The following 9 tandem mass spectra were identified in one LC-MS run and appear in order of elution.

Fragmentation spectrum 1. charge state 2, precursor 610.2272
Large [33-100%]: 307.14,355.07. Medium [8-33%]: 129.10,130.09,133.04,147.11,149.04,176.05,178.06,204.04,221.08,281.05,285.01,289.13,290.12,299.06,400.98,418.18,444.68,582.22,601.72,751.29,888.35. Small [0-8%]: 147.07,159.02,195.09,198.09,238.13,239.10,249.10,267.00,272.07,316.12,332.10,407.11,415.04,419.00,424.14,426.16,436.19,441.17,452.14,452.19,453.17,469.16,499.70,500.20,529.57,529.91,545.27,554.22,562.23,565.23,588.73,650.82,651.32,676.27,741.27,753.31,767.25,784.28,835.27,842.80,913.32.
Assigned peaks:
* 147.11 = y1+
* 307.14 = y2+
* 436.19 = y3+
* 565.23 = y4+
* 751.29 = y6+
* 888.35 = y7+
* 444.68 = y7++
* 204.04 = b1+
* 332.10 = b2+
* 469.16 = b3+
* 784.28 = b6+
* 913.32 = b7+
* 129.10 = y1-H2O+
* 130.09 = y1-NH3+
* 289.13 = y2-H2O+
* 290.12 = y2-NH3+
* 418.18 = y3-H2O+
* 676.27 = y5-H2O+
* 499.70 = y8-H2O++
* 452.14 = b3-NH3+
* 767.25 = b6-NH3+
* 176.05 = a1+
* 441.17 = a3+
* 601.72 = prec-NH3++
* 316.12 = int(GEE)
* 452.19 = int(QHGE)
* 453.17 = int(HGEE)
* 133.04 = immonium C(cam)
* 500.20 = y8-H2O++ M+1
Call: [Carbamyl]-C[Carbamidomethyl]QHGEEEC[Carbamidomethyl]K
How sure: 0.99
Molecular formula: C45H70N16O20S2; Intensity explained: 50%; Protein: Gamma-interferon-inducible lysosomal thiol reductase (IFI30, P13284); Taxon: Homo sapiens

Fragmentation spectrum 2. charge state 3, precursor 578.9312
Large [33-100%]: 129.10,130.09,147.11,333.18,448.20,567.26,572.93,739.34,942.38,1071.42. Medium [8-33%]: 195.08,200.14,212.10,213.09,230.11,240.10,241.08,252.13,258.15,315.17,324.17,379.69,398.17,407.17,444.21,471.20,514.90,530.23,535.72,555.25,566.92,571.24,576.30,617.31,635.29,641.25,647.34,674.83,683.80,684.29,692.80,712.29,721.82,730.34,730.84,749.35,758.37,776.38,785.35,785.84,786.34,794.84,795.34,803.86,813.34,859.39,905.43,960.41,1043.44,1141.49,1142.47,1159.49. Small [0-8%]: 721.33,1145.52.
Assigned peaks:
* 147.11 = y1+
* 333.18 = y3+
* 448.20 = y4+
* 576.30 = y5+
* 647.34 = y6+
* 324.17 = y6++
* 776.38 = y7+
* 617.31 = y11++
* 674.83 = y12++
* 739.34 = y13++
* 803.86 = y14++
* 1159.49 = b10+
* 794.84 = b14++
* 129.10 = y1-H2O+
* 130.09 = y1-NH3+
* 258.15 = y2-H2O+
* 315.17 = y3-H2O+
* 758.37 = y7-H2O+
* 379.69 = y7-H2O++
* 444.21 = y8-H2O++
* 730.34 = y13-H2O++
* 240.10 = b2-H2O+
* 241.08 = b2-NH3+
* 641.25 = b5-NH3+
* 712.29 = b6-NH3+
* 813.34 = b7-NH3+
* 407.17 = b7-NH3++
* 942.38 = b8-NH3+
* 471.20 = b8-H2O++
* 1071.42 = b9-NH3+
* 535.72 = b9-H2O++
* 1142.47 = b10-NH3+
* 571.24 = b10-H2O++
* 635.29 = b11-H2O++
* 692.80 = b12-H2O++
* 785.84 = b14-H2O++
* 230.11 = a2+
* 572.93 = prec-H2O+++
* 200.14 = int(AK)
* 730.84 = y13-H2O++ M+1
* 786.34 = b14-H2O++ M+1
* 795.34 = b14++ M+1
Call: QEEDRATEEAKN[Deamidated]GEK
How sure: 0.99
Molecular formula: C68H111N21O32; Intensity explained: 78%; Protein: CapZ-interacting protein (RCSD1, Q6JBY9); Taxon: Homo sapiens

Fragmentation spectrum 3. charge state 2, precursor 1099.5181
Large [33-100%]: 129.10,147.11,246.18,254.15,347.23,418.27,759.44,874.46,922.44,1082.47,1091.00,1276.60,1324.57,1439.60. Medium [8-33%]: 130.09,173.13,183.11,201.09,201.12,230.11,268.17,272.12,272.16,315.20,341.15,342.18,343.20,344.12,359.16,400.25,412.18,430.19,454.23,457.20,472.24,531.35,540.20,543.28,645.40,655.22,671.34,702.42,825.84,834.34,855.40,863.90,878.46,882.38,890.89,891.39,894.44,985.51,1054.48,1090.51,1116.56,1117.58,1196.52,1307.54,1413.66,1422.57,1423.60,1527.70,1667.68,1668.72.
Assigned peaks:
* 147.11 = y1+
* 246.18 = y2+
* 347.23 = y3+
* 418.27 = y4+
* 531.35 = y5+
* 645.40 = y6+
* 702.42 = y7+
* 759.44 = y8+
* 874.46 = y9+
* 1116.56 = y11+
* 1276.60 = y12+
* 1413.66 = y13+
* 1527.70 = y14+
* 863.90 = y16++
* 201.12 = b2+
* 272.16 = b3+
* 343.20 = b4+
* 472.24 = b5+
* 543.28 = b6+
* 671.34 = b7+
* 922.44 = b9+
* 1082.47 = b10+
* 1196.52 = b11+
* 1324.57 = b12+
* 1439.60 = b13+
* 1667.68 = b16+
* 834.34 = b16++
* 890.89 = b17++
* 129.10 = y1-H2O+
* 130.09 = y1-NH3+
* 400.25 = y4-H2O+
* 183.11 = b2-H2O+
* 254.15 = b3-H2O+
* 454.23 = b5-H2O+
* 1307.54 = b12-NH3+
* 1422.57 = b13-NH3+
* 825.84 = b16-NH3++
* 882.38 = b17-NH3++
* 173.13 = a2+
* 315.20 = a4+
* 894.44 = a9+
* 1054.48 = a10+
* 1090.51 = prec-H2O++
* 1091.00 = prec-NH3++
* 201.09 = int(AE)
* 230.11 = int(SAA)
* 272.12 = int(AAE)
* 342.18 = int(GGNL)
* 344.12 = int(N[Deamidated]GGN)
* 359.16 = int(SAAE)
* 540.20 = int(QNHC[Carbamidomethyl])
* 891.39 = b17++ M+1
Call: LSAAEAQNHC[Carbamidomethyl]NQN[Deamidated]GGNLATVK
How sure: 0.99
Molecular formula: C88H144N30O34S; Intensity explained: 90%; Protein: Complement component C1q receptor (CD93, Q9NPY3); Taxon: Homo sapiens

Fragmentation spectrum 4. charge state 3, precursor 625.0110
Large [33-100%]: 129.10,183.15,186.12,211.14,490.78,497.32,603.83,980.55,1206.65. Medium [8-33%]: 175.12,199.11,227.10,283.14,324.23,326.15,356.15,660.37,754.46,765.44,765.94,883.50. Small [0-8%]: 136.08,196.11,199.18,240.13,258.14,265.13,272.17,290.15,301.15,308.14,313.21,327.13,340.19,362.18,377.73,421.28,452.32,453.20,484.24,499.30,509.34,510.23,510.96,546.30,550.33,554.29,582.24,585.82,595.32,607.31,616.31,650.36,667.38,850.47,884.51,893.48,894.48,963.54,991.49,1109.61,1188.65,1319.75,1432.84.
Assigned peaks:
* 175.12 = y1+
* 272.17 = y2+
* 497.32 = y4+
* 313.21 = y5++
* 754.46 = y6+
* 377.73 = y6++
* 883.50 = y7+
* 980.55 = y8+
* 490.78 = y8++
* 1206.65 = y10+
* 603.83 = y10++
* 660.37 = y11++
* 765.44 = y13++
* 554.29 = b5+
* 667.38 = b6+
* 546.30 = y9-H2O++
* 1188.65 = y10-H2O+
* 326.15 = b3-H2O+
* 327.13 = b3-NH3+
* 650.36 = b6-NH3+
* 183.15 = int(PL-CO)
* 186.12 = int(GK)
* 199.11 = int(PE-CO)
* 211.14 = int(PL)
* 227.10 = int(PE)
* 240.13 = int(EK-H2O)
* 258.14 = int(EK)
* 324.23 = int(PLL)
* 340.19 = int(LPE)
* 356.15 = int(EPE)
* 421.28 = int(PLLP)
* 452.32 = int(KPLL)
* 453.20 = int(PEPE)
* 484.24 = int(PEEK)
* 550.33 = int(PLLPE)
* 582.24 = int(PEPEE)
* 765.94 = y13++ M+1
Call: [Carbamyl]-DGKPLLPEPEEKPKPR
How sure: 0.99
Molecular formula: C83H137N23O26; Intensity explained: 75%; Protein: Calpastatin (CAST, P20810); Taxon: Homo sapiens

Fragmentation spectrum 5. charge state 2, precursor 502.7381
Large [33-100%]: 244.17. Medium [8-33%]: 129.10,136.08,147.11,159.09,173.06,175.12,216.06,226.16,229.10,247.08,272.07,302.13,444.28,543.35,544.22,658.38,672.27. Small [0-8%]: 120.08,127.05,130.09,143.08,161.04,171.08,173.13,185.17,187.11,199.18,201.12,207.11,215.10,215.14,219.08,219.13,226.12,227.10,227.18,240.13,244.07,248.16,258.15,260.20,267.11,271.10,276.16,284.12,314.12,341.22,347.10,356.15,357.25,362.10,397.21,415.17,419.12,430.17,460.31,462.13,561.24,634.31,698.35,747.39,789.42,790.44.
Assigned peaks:
* 147.11 = y1+
* 244.17 = y2+
* 357.25 = y3+
* 444.28 = y4+
* 543.35 = y5+
* 658.38 = y6+
* 789.42 = y7+
* 216.06 = b2+
* 347.10 = b3+
* 462.13 = b4+
* 129.10 = y1-H2O+
* 130.09 = y1-NH3+
* 226.16 = y2-H2O+
* 284.12 = int(DVS-H2O)
* 302.13 = int(DVS)
* 362.10 = int(DMD)
Call: [Carbamyl]-GDMDVSLPK
How sure: 0.99
Molecular formula: C41H69N11O16S; Intensity explained: 48%; Protein: Neuroblast differentiation-associated protein AHNAK (AHNAK, Q09666); Taxon: Homo sapiens

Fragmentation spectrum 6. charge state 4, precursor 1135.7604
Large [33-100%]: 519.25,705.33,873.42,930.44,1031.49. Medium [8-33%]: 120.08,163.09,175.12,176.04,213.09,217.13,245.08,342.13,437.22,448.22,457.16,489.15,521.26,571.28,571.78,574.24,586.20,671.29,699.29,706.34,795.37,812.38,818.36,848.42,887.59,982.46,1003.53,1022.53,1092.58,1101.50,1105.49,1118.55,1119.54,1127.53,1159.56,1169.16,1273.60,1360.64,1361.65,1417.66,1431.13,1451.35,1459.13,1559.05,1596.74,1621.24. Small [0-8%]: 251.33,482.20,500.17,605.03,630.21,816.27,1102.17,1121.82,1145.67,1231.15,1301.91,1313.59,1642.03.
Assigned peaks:
* 175.12 = y1+
* 448.22 = y4+
* 519.25 = y5+
* 705.33 = y6+
* 873.42 = y8+
* 437.22 = y8++
* 930.44 = y9+
* 1031.49 = y10+
* 1159.56 = y11+
* 1273.60 = y12+
* 571.28 = y11-H2O++
* 163.09 = a1+
* 213.09 = int(PD)
* 245.08 = int(DE)
* 342.13 = int(PDE)
* 457.16 = int(PDED)
* 489.15 = int(DEDE)
* 120.08 = immonium F
* 571.78 = y11-H2O++ M+1
Call: [Carbamyl]-FPDEDEILEKDEALEDEDNKKDDGISFSNQTGPAWAGSER
How sure: 0.90
Molecular formula: C192H287N51O77; Intensity explained: 54%; Protein: Eukaryotic translation initiation factor 2 subunit 2 (EIF2S2, P20042); Taxon: Homo sapiens

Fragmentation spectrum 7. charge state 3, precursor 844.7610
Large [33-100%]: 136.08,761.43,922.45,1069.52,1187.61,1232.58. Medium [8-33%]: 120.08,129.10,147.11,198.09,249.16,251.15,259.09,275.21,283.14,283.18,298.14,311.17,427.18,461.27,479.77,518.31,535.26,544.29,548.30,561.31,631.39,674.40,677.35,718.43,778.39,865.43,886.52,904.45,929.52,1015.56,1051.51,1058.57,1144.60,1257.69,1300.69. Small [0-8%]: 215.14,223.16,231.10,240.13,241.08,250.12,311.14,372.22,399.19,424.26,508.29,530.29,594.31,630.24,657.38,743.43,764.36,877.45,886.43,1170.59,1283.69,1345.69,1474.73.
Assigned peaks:
* 147.11 = y1+
* 275.21 = y2+
* 461.27 = y4+
* 548.30 = y5+
* 677.35 = y6+
* 778.39 = y7+
* 865.43 = y8+
* 922.45 = y9+
* 1069.52 = y10+
* 535.26 = y10++
* 1232.58 = y11+
* 886.43 = y16++
* 198.09 = b2+
* 311.17 = b3+
* 424.26 = b4+
* 561.31 = b5+
* 674.40 = b6+
* 761.43 = b7+
* 929.52 = b9+
* 1058.57 = b10+
* 1187.61 = b11+
* 594.31 = b11++
* 1300.69 = b12+
* 129.10 = y1-H2O+
* 530.29 = y5-H2O+
* 904.45 = y9-H2O+
* 1051.51 = y10-H2O+
* 743.43 = b7-H2O+
* 372.22 = b7-H2O++
* 283.18 = a3+
* 223.16 = int(LH-CO)
* 231.10 = int(TE)
* 241.08 = int(EE-H2O)
* 251.15 = int(LH)
* 259.09 = int(EE)
* 283.14 = int(YF-CO)
* 298.14 = int(PAE)
* 311.14 = int(YF)
* 427.18 = int(PAEE)
* 120.08 = immonium F
* 136.08 = immonium Y
Call: [Carbamyl]-GPLLHISPAEELYFGSTESGEKK
How sure: 0.99
Molecular formula: C113H174N28O38; Intensity explained: 81%; Protein: Motile sperm domain-containing protein 2 (MOSPD2, Q8NHP6); Taxon: Homo sapiens

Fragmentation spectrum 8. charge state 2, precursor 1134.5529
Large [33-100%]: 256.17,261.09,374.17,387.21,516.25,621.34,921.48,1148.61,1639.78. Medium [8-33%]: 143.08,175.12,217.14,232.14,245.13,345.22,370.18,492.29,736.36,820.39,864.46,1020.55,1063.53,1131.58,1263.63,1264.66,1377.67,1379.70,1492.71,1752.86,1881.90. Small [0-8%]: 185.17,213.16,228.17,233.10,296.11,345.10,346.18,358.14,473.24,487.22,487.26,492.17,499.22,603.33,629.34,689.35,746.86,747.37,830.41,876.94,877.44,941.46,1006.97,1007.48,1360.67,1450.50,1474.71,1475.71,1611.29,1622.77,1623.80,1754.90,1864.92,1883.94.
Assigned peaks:
* 175.12 = y1+
* 232.14 = y2+
* 345.22 = y3+
* 492.29 = y4+
* 621.34 = y5+
* 736.36 = y6+
* 864.46 = y7+
* 921.48 = y8+
* 1020.55 = y9+
* 1148.61 = y10+
* 1263.63 = y11+
* 1377.67 = y12+
* 689.35 = y12++
* 1492.71 = y13+
* 746.86 = y13++
* 1639.78 = y14+
* 820.39 = y14++
* 1752.86 = y15+
* 876.94 = y15++
* 1881.90 = y16+
* 941.46 = y16++
* 1006.97 = y17++
* 143.08 = b1+
* 256.17 = b2+
* 387.21 = b3+
* 516.25 = b4+
* 629.34 = b5+
* 603.33 = y5-H2O+
* 1131.58 = y10-NH3+
* 1474.71 = y13-H2O+
* 228.17 = a2+
* 217.14 = int(IM-CO)
* 233.10 = int(ME-CO)
* 245.13 = int(IM)
* 261.09 = int(ME)
* 345.10 = int(DND)
* 358.14 = int(NDQ)
* 374.17 = int(IME)
* 487.26 = int(IMEL)
* 492.17 = int(FDND)
* 747.37 = y13++ M+1
* 877.44 = y15++ M+1
* 1475.71 = y13-H2O+ M+1
Call: [Carbamyl]-VIMELFDNDQVGKDEFLGR
How sure: 0.99
Molecular formula: C99H154N26O33S; Intensity explained: 87%; Protein: Myoferlin (MYOF, Q9NZM1); Taxon: Homo sapiens

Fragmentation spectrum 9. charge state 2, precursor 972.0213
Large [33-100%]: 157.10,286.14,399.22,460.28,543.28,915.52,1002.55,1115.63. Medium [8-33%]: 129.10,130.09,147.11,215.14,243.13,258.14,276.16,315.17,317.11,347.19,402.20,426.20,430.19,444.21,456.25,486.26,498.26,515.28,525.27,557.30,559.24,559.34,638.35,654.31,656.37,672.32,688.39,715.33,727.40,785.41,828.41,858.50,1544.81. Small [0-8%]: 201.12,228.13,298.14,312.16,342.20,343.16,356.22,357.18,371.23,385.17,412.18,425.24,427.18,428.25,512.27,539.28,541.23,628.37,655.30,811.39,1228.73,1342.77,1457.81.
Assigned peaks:
* 147.11 = y1+
* 276.16 = y2+
* 347.19 = y3+
* 460.28 = y4+
* 559.34 = y5+
* 688.39 = y6+
* 858.50 = y8+
* 915.52 = y9+
* 1002.55 = y10+
* 1115.63 = y11+
* 1544.81 = y15+
* 157.10 = b1+
* 286.14 = b2+
* 399.22 = b3+
* 486.26 = b4+
* 715.33 = b6+
* 828.41 = b7+
* 130.09 = y1-NH3+
* 129.10 = a1+
* 258.14 = a2+
* 371.23 = a3+
* 201.12 = int(LS)
* 215.14 = int(EL-CO)
* 228.13 = int(NI)
* 243.13 = int(EL)
* 315.17 = int(ISGG)
* 317.11 = int(SDN)
* 342.20 = int(LEV)
* 343.16 = int(DNI)
* 357.18 = int(GGLE)
* 428.25 = int(NIIS)
* 430.19 = int(LSDN)
* 456.25 = int(DNII)
Call: [Carbamyl]-LELSDNIISGGLEVLAEK
How sure: 0.99
Molecular formula: C84H143N21O31; Intensity explained: 71%; Protein: Acidic leucine-rich nuclear phosphoprotein 32 family member E (ANP32E, Q9BTT0); Taxon: Homo sapiens

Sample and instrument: Species sampled: Homo sapiens. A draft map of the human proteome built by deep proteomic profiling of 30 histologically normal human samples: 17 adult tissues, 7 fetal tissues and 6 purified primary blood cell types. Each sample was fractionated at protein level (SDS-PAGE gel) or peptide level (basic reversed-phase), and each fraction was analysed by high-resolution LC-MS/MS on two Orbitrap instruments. Experimental condition: clinical group: histologically normal; time: adult; material: monocytes; extract: basic reversed-phase peptide fractionation; method: basic reversed-phase fractionation, LTQ Orbitrap Elite; fraction: 24. Peptides were produced with trypsin as the protease. Method used for fragmentation: HCD.